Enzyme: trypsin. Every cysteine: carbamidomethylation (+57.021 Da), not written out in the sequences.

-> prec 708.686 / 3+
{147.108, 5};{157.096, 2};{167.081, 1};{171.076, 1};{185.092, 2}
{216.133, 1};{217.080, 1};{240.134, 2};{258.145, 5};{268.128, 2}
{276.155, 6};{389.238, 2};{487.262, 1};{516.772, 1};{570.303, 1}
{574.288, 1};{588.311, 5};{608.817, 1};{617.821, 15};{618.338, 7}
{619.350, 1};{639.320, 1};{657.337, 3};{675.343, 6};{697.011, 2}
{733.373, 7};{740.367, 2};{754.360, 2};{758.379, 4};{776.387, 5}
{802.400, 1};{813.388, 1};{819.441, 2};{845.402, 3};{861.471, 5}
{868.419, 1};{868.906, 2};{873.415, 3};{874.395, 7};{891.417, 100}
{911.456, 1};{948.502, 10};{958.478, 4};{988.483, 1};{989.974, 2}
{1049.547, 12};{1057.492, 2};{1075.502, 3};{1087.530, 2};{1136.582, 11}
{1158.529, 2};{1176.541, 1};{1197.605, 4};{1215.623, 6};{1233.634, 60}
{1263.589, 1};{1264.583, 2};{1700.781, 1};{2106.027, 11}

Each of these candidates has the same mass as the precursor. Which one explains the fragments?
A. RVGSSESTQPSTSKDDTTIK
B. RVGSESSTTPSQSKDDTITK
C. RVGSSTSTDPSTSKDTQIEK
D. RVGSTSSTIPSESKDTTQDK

It is C, RVGSSTSTDPSTSKDTQIEK.

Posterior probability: 99%
Peaks accounted for:
| m/z | ion |
|---|---|
| 276.155 | y2 |
| 389.238 | y3 |
| 618.338 | y5 |
| 733.373 | y6 |
| 861.471 | y7 |
| 948.502 | y8 |
| 1049.547 | y9 |
| 1136.582 | y10 |
| 1233.634 | y11 |
| 487.262 | b5 |
| 588.311 | b6 |
| 675.343 | b7 |
| 776.387 | b8 |
| 891.417 | b9 |
| 988.483 | b10 |
| 1075.502 | b11 |
| 1176.541 | b12 |
| 1263.589 | b13 |
| 868.419 | b17^2+ |
| 258.145 | y2-H2O |
| 516.772 | y9-NH3^2+ |
| 1215.623 | y11-H2O |
| 570.303 | b6-H2O |
| 657.337 | b7-H2O |
| 758.379 | b8-H2O |
| 873.415 | b9-H2O |
| 874.395 | b9-NH3 |
| 1057.492 | b11-H2O |
| 1158.529 | b12-H2O |
| 157.096 | internal VG |
| 167.081 | internal PS-H2O |
| 185.092 | internal PS |
| 216.133 | internal SK |
| 217.080 | internal TD |
| 1264.583 | b13 isotope |